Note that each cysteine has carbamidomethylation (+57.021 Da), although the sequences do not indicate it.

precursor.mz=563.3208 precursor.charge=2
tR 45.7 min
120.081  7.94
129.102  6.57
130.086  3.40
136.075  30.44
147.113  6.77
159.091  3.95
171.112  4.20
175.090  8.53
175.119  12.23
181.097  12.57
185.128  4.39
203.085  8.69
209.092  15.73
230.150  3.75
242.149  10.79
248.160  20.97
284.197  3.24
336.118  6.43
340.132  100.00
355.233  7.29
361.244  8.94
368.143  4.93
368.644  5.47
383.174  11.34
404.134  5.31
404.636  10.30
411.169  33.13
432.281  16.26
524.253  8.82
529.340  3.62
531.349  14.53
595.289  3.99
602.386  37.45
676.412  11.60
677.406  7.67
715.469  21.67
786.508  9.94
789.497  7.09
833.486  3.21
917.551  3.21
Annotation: 147.113 [y1+ +K] | 248.160 [y2+ +T] | 361.244 [y3+ +L] | 432.281 [y4+ +A] | 531.349 [y5+ +V] | 602.386 [y6+ +A] | 715.469 [y7+ +L] | 786.508 [y8+ +A] | 917.551 [y9+ +M] | 209.092 [b2+ +(-17.03)-QP] | 340.132 [b3+ +M] | 411.169 [b4+ +A] | 524.253 [b5+ +L] | 595.289 [b6+ +A] | 129.102 [y1-H2O+] | 130.086 [y1-NH3+] | 230.150 [y2-H2O+] | 181.097 [a2+] | 383.174 [a4+] | 171.112 [internal-AV] | 175.090 [internal-MA-CO] | 185.128 [internal-AL] | 203.085 [internal-MA] | 242.149 [internal-AVA] | 284.197 [internal-LAV] | 355.233 [internal-ALAV]
Matches:
* (-17.03)-QPMALAVALTK: 0.99
Modifications: cyclisation to pyroglutamate on the N-terminus | Molecular formula: C51H88N12O14S | Precursor error: +0.6 ppm | Bond coverage: 9 of 10 | Measured neutral mass: 1124.627 Da | Residues whose order the peaks leave open: Q1-P2

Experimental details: The sample analysed here came from Homo sapiens. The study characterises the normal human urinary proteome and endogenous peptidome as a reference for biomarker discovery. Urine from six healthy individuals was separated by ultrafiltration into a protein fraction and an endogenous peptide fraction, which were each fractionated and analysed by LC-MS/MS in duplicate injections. Conditions of this sample: material: urine; clinical group: healthy; extract: protein fraction (ultrafiltration retentate, digested); fraction: fraction 3-5; method: LC-MS/MS, Q Exactive. Fragmentation by HCD.